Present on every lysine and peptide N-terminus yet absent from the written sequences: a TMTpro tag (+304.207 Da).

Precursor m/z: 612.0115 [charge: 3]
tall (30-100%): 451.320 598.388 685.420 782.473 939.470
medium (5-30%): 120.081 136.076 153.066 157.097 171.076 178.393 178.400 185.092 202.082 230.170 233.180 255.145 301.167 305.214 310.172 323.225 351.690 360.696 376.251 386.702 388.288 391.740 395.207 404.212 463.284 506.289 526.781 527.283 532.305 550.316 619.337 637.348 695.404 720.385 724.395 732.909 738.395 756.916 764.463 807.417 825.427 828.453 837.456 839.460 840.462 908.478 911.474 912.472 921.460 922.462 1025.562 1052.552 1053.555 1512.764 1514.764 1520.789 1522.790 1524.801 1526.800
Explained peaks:
451.320,y1+ +K
598.388,y2+ +F
685.420,y3+ +S
782.473,y4+ +P
391.740,y4++
376.251,b1+ +A
463.284,b2+ +S
550.316,b3+ +S
637.348,b4+ +S
738.395,b5+ +T
825.427,b6+ +S
939.470,b7+ +N
1052.552,b8+ +L
764.463,y4-H2O+
532.305,b3-H2O+
619.337,b4-H2O+
720.385,b5-H2O+
807.417,b6-H2O+
921.460,b7-H2O+
911.474,a7+
157.097,internal PS-CO
185.092,internal PS
202.082,internal SN
120.081,immonium F
305.214,whole tag
922.462,b7-H2O+ isotope
1053.555,b8+ isotope
Proposed peptide: ASSSTSNLPSFK (prob. 0.99)
Modified residues: only the fixed ones
Chemical formula: C68[13C]14H134N16[15N]4O26
Theoretical neutral mass: 1833.0129 Da
Error: -0.1 ppm
Cleavages seen: 11 of 11
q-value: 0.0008
Source protein: Fe-S cluster assembly protein DRE2 (DRE2, P36152)
Residues: 155-166
Taxon: Saccharomyces cerevisiae
Measured neutral mass: 1833.013 Da
Order not shown by the fragments: none

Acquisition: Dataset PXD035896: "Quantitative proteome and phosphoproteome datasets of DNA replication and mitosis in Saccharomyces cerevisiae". The sample comes from Saccharomyces cerevisiae. Sample details: strain: W303; material: cells; genotype: wild type; medium: YEPD (yeast extract, peptone, glucose); method: TMT isobaric labelling. The digestion used trypsin. Tandem mass spectra were obtained by HCD.